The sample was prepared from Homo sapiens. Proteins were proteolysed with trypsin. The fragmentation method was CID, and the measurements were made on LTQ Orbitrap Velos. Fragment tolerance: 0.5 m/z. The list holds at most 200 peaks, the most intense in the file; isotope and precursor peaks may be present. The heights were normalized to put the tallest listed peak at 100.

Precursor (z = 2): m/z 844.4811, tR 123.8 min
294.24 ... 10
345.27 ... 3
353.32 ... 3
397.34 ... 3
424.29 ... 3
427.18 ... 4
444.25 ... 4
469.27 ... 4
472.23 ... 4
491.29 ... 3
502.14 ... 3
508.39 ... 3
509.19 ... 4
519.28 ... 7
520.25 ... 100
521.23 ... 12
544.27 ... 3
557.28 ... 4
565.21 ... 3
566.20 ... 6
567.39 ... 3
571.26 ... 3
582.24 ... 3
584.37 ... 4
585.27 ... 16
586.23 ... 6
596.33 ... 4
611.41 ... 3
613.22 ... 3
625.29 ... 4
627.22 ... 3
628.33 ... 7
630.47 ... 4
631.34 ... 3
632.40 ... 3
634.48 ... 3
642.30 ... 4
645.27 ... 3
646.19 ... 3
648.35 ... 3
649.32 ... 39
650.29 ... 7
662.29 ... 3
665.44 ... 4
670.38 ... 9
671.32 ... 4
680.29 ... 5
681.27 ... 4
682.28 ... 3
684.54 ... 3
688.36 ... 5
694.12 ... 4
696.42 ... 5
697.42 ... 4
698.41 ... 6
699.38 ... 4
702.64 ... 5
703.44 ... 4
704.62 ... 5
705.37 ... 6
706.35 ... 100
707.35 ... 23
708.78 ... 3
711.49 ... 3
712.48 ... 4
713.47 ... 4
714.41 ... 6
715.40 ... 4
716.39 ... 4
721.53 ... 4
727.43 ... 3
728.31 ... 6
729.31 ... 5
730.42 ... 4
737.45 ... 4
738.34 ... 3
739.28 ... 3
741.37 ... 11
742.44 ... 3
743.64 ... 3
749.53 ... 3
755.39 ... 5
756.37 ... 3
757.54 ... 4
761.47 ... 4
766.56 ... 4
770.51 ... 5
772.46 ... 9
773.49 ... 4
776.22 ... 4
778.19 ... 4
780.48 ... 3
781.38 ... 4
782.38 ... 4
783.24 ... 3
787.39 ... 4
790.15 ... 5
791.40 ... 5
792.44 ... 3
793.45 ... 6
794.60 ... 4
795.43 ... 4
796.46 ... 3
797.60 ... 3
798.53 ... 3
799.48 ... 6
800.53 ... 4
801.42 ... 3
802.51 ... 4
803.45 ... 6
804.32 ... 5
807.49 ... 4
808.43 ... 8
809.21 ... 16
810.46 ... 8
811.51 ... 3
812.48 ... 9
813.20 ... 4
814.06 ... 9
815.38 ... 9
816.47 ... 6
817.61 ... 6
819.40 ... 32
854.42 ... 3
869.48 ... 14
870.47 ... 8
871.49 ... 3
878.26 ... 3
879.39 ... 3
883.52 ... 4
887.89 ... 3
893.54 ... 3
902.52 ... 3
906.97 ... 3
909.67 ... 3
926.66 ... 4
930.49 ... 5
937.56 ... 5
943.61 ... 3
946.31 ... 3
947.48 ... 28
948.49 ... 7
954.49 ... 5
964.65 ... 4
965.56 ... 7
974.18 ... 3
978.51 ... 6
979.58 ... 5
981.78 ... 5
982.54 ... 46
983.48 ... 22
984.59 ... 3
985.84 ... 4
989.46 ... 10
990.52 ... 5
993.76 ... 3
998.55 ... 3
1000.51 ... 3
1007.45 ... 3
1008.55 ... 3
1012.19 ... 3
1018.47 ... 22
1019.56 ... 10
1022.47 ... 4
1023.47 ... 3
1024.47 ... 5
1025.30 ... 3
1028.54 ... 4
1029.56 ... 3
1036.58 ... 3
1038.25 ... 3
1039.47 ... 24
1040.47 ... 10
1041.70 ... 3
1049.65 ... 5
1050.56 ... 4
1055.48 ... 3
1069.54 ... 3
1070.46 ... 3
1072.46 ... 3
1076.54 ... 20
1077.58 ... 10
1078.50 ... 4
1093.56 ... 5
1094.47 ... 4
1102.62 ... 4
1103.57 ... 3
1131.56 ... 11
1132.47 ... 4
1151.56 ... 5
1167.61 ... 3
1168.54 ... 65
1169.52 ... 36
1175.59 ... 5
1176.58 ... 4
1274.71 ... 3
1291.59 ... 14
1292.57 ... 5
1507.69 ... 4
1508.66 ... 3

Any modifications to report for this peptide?
Yes, it has carbamidomethylation on C5 and a heavy SILAC label on R15.

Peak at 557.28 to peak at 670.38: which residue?
The observed gap, 113.10, agrees with the residue mass of leucine or isoleucine (L/I), 113.08.

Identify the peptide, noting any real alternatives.
AVLIC[Carbamidomethyl]LAQLGEPELR[Label:13C(6)] [0.99]

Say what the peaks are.
294.24 y2, 520.25 y4, 649.32 y5, 706.35 y6, 819.40 y7, 947.48 y8, 1018.47 y9, 1131.56 y10, 1291.59 y11, 809.21 y14^2, 557.28 b5, 670.38 b6, 741.37 b7, 869.48 b8, 982.54 b9, 1039.47 b10, 1168.54 b11, 1507.69 b14, 688.36 y6-H2O, 1000.51 y9-H2O, 1022.47 b10-NH3, 1151.56 b11-NH3, 642.30 a6, 521.23 y4 M+1, 650.29 y5 M+1, 671.32 b6 M+1, 707.35 y6 M+1, 742.44 b7 M+1, 870.47 b8 M+1, 948.49 y8 M+1, 983.48 b9 M+1, 1019.56 y9 M+1, 1040.47 b10 M+1, 1132.47 y10 M+1, 1169.52 b11 M+1, 1292.57 y11 M+1, 1508.66 b14 M+1

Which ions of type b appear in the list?
b5, b6, b7, b8, b9, b10, b11 and b14.

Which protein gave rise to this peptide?
Telomere length regulation protein TEL2 homolog (TELO2, Q9Y4R8), residues 363 to 377.